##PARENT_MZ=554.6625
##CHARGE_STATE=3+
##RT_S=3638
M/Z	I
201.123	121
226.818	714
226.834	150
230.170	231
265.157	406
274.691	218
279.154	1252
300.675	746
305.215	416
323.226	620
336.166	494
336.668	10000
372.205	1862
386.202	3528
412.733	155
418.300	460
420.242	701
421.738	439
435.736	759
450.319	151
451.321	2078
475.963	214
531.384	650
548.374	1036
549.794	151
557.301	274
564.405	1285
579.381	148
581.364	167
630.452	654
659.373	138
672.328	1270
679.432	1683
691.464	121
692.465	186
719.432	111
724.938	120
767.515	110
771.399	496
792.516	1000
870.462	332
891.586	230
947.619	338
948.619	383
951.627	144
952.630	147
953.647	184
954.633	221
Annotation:
* 451.321 = y1 +K[+304.2071]
* 564.405 = y2 +I
* 679.432 = y3 +D
* 792.516 = y4 +I
* 891.586 = y5 +V
* 420.242 = b1 +[+304.2071]-D
* 557.301 = b2 +H
* 279.154 = b2++
* 672.328 = b3 +D
* 336.668 = b3++
* 771.399 = b4 +V
* 386.202 = b4++
* 870.462 = b5 +V
* 435.736 = b5++
* 549.794 = b7++ +ID
* 305.215 = whole tag
First choice: [+304.2071]-DHDVVIDIK[+304.2071], probability 0.99
Modified residues: a TMTpro tag on the N-terminus and a TMTpro tag on K9; Formula: C62[13C]14H126N14[15N]4O22; Theoretical neutral mass: 1660.9645 Da; Precursor error: +0.7 ppm; Bonds covered: 8 of 8; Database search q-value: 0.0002; Source protein: NADP-dependent alcohol dehydrogenase (adhA, Q6MPF5); Species: Bdellovibrio bacteriovorus; Order not fixed by the main ion series: none

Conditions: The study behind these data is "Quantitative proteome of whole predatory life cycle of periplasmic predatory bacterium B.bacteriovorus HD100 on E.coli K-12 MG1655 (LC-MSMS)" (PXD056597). The sample was prepared from Bdellovibrio bacteriovorus HD100. Experimental condition: strain: HD100 and K-12 MG1655; material: cell pellet; genotype: wild type; medium: Ca/HEPES buffer. The proteins had been digested by trypsin. Acquired on Orbitrap Fusion Lumos.